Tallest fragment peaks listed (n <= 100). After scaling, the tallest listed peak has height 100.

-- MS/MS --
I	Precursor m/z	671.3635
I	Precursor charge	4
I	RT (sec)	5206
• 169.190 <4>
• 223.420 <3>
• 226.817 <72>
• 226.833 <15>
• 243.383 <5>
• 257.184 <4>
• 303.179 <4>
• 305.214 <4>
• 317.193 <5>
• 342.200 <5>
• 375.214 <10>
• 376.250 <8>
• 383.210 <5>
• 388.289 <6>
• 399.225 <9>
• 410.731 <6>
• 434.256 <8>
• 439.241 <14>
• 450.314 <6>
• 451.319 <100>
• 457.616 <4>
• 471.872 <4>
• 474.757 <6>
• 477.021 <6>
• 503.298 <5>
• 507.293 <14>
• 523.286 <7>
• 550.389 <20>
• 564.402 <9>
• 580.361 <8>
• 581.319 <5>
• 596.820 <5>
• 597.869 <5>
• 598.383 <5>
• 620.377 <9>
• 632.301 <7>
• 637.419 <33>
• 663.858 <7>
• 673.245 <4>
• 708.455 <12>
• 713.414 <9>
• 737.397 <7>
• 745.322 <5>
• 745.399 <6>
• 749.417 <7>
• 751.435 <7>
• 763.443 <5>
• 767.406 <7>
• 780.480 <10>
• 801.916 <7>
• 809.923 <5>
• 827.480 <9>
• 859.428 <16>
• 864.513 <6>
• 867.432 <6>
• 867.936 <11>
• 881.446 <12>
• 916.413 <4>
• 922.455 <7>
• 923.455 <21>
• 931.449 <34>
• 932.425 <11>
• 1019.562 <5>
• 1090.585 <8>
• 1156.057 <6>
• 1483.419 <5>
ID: unidentified
Measured neutral mass: 2681.425 Da

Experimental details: enzyme=trypsin. Analysis was carried out on Orbitrap Fusion Lumos.